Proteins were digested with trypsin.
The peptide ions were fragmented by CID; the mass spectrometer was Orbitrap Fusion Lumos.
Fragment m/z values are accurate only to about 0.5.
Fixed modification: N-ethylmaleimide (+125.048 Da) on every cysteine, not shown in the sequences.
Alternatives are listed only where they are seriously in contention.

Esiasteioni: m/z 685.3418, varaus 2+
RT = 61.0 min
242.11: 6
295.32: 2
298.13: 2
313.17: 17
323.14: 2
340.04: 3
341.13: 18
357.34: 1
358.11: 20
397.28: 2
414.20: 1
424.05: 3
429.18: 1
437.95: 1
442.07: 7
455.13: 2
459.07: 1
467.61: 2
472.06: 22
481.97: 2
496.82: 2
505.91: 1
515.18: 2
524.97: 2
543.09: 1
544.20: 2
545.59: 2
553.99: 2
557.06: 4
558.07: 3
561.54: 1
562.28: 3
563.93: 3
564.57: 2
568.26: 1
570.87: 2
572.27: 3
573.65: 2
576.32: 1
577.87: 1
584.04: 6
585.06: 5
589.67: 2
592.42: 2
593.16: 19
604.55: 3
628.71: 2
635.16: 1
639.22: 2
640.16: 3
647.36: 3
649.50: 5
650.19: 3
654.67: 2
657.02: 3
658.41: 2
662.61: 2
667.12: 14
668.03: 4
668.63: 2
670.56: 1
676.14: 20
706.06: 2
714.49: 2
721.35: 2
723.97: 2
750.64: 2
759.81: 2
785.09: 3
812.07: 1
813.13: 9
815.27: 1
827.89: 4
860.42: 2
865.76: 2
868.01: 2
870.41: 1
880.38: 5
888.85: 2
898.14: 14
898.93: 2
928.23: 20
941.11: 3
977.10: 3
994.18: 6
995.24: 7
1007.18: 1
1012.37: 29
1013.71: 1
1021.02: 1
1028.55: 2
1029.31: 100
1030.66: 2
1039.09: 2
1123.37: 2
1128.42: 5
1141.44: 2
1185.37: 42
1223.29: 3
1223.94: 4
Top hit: ALGVTDCLNPNK (high)
PTMs: only the fixed ones
Calculated mass: 1368.6708 Da
Precursor mass error: -1.2 ppm
Explained intensity: 69%
Bonds covered: 9 of 11
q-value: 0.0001
Assigned peaks:
m/z 242.11: b3
m/z 313.17: a4
m/z 340.04: y3-H2O
m/z 341.13: b4
m/z 358.11: y3
m/z 424.05: b5-H2O
m/z 442.07: b5
m/z 472.06: y4
m/z 515.18: y8++
m/z 557.06: b6
m/z 593.16: y10++
m/z 676.14: prec-H2O++
m/z 785.09: b7
m/z 813.13: y6
m/z 880.38: b8-H2O
m/z 898.14: b8
m/z 928.23: y7
m/z 994.18: b9-H2O
m/z 995.24: b9-NH3
m/z 1012.37: b9
m/z 1029.31: y8
m/z 1128.42: y9
m/z 1185.37: y10
m/z 1223.29: b11